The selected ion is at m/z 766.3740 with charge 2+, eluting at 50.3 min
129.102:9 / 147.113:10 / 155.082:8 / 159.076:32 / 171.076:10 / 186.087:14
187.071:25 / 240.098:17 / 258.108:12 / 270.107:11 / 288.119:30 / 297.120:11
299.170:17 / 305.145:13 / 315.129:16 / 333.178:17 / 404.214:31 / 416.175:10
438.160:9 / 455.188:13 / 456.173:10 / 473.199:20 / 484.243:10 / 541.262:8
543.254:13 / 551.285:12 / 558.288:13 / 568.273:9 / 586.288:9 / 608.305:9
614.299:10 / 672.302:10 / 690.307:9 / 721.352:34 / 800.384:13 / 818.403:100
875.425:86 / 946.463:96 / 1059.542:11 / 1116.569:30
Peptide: TGEQGIAGPP[Oxidation]GFAGEK
Conf.: good
PTMs: oxidation on P10; Calculated monoisotopic mass: 1530.7314 Da; Precursor mass error: +1.3 ppm; Backbone bonds with an ion: 13 of 15; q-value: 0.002; Measured neutral mass: 1530.733 Da; Residues whose order the peaks leave open: T1-G2, G14-E15
Peak labels: 147.113: y1, 333.178: y3, 404.214: y4, 551.285: y5, 608.305: y6, 721.352: y7, 818.403: y8, 875.425: y9, 946.463: y10, 1059.542: y11, 1116.569: y12, 159.076: b2, 288.119: b3, 416.175: b4, 473.199: b5, 586.288: b6, 129.102: y1-H2O, 614.299: y13-NH3^2+, 270.107: b3-H2O, 455.188: b5-H2O, 456.173: b5-NH3, 568.273: b6-H2O, 558.288: a6, 155.082: internal-GP, 171.076: internal-P[Oxidation]G, 186.087: internal-QG, 187.071: internal-GE, 240.098: internal-EQ-H2O, 258.108: internal-EQ, 297.120: internal-GEQ-H2O, 299.170: internal-QGI, 315.129: internal-GEQ, 543.254: internal-PP[Oxidation]GFAG

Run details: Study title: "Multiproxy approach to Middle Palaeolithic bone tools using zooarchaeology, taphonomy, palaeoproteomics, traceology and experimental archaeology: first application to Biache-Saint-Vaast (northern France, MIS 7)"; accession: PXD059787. Enzyme: trypsin. The experiment used HCD for fragmentation.